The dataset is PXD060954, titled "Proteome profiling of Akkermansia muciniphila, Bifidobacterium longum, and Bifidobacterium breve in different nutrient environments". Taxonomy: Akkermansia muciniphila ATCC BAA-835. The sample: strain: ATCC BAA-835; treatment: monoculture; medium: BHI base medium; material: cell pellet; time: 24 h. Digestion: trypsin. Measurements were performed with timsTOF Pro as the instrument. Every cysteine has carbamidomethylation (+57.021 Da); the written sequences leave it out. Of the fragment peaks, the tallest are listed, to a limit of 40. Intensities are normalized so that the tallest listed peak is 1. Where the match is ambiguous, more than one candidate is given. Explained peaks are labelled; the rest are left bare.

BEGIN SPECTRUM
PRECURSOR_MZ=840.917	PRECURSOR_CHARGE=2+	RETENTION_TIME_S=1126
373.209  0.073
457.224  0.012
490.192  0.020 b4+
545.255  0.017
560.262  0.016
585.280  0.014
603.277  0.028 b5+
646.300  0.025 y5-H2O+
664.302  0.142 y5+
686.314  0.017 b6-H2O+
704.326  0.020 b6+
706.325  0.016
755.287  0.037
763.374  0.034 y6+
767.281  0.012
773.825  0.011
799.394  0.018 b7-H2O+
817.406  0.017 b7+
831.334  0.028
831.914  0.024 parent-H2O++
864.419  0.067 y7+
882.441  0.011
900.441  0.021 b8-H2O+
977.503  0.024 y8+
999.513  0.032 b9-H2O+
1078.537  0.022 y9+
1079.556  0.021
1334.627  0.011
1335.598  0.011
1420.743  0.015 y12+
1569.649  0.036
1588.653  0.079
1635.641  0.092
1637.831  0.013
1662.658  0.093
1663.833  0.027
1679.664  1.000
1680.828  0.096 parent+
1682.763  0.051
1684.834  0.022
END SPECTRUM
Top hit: EMTQLTLTVPYNDR
Confidence: toss-up
Alternatives: EMTQLTITVPYNDR - toss-up
These differ only by I and L, which have the same mass.
Measured neutral mass: 1679.819 Da